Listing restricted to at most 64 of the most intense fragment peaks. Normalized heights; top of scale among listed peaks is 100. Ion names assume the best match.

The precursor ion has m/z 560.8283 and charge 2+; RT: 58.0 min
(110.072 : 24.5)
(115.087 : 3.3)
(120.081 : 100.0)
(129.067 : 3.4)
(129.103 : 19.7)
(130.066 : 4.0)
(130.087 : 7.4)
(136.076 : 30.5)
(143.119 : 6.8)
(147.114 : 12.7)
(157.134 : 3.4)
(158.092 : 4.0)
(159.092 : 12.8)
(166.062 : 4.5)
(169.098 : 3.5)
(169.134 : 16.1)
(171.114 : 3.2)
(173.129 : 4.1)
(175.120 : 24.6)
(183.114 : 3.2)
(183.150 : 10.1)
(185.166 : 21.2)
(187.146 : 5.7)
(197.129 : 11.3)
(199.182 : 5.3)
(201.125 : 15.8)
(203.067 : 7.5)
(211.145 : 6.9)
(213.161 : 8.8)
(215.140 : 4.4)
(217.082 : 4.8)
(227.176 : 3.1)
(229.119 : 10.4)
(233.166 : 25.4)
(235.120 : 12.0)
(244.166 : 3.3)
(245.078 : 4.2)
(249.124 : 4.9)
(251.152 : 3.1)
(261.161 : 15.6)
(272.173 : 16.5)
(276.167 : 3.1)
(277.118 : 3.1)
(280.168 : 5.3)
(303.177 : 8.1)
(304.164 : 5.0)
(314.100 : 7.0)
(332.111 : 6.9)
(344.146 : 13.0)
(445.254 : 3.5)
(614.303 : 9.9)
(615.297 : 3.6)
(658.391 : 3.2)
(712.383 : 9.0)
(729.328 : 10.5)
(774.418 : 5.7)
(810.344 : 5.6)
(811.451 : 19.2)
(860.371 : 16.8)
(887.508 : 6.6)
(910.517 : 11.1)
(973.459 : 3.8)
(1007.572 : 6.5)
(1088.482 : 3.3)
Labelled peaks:
Imm-F	120.081
Imm-Y	136.076
y1-NH3	158.092
y1	175.120
a2	183.150
b2	211.145
y5	712.383
y6	811.451
y7	910.517
y8	1007.572
Possible sequences:
#1 IPVVNYIFR (99%)
PTMs: none | Molecular formula: C55H85N13O12 | Monoisotopic mass: 1119.6441 Da | Precursor neutral mass: 1119.642 Da | Residues whose order the peaks leave open: N5-F8

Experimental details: Proteolysis was carried out with trypsin. Ions fragmented via HCD.